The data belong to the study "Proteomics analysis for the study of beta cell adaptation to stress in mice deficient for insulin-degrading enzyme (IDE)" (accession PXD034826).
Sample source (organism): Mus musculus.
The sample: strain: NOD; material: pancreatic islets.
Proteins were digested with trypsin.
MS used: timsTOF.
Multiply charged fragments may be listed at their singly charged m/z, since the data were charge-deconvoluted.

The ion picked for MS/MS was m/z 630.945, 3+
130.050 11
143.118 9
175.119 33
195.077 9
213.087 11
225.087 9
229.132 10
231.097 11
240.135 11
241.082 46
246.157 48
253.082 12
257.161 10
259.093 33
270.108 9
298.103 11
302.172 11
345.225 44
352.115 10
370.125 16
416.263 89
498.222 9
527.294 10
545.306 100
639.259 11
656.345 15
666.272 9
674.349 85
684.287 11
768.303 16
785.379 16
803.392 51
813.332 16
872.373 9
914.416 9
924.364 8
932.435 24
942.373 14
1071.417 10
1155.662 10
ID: QEEKE(+57.02)EEEEEEAVAR
Estimated confidence: 40%
Other candidates: QEEK(+57.02)EEEEEEEAVAR - 20%; QEEKEE(+57.02)EEEEEAVAR - 5%; anything else - 35%
Assigned peaks, taking the likeliest candidate:
| m/z | ion |
|---|---|
| 175.119 | y1+ |
| 229.132 | y2-NH3+ |
| 231.097 | int. EE-CO |
| 241.082 | b2-NH3+ |
| 246.157 | y2+ |
| 259.093 | int. EE |
| 345.225 | y3+ |
| 370.125 | b3-NH3+ |
| 416.263 | y4+ |
| 498.222 | b4-NH3+ |
| 527.294 | y5-H2O+ |
| 545.306 | y5+ |
| 674.349 | y6+ |
| 684.287 | b5-NH3+ |
| 785.379 | y7-H2O+ |
| 803.392 | y7+ |
| 813.332 | b6-NH3+ |
| 914.416 | y8-H2O+ |
| 932.435 | y8+ |
| 942.373 | b7-NH3+ |
| 1071.417 | b8-NH3+ |